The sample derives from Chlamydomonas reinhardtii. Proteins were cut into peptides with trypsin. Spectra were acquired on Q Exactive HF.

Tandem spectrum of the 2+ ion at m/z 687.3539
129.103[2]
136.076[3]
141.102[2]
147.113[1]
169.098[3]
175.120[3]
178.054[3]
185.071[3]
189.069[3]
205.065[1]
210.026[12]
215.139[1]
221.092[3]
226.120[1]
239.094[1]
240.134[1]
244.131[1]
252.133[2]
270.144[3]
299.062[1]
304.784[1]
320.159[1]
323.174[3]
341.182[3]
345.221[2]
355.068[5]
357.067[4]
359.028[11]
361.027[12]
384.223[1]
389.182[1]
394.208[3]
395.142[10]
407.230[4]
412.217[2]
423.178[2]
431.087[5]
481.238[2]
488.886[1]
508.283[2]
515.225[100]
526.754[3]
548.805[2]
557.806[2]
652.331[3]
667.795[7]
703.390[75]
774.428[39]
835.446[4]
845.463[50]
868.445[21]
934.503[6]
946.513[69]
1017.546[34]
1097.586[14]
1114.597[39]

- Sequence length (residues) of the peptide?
  The peptide has 14 residues.

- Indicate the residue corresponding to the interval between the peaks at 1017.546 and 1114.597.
  The step is 97.051; proline (P) has residue mass 97.053 and matches it.

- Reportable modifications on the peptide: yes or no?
  None to report.

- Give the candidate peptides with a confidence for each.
  1. GMAPATAAPFNGLR [0.99]

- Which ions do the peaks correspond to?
  175.120 y1+ | 345.221 y3+ | 703.390 y6+ | 774.428 y7+ | 845.463 y8+ | 946.513 y9+ | 1017.546 y10+ | 1114.597 y11+ | 557.806 y11++ | 189.069 b2+ | 1097.586 y11-NH3+ | 548.805 y11-H2O++ | 141.102 int. AP-CO | 169.098 int. AP | 226.120 int. ATA-H2O | 240.134 int. APA | 244.131 int. ATA | 252.133 int. PAT-H2O | 270.144 int. PAT | 341.182 int. APAT | 412.217 int. PATAA

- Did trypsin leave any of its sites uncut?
  No site was missed.

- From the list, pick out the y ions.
  y1, y3, y6, y7, y8, y9, y10 and y11.

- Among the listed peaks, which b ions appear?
  b2.

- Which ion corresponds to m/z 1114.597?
  That's y11+ at m/z 1114.597, in other words the last 11 residues (PATAAPFNGLR), charge 1+.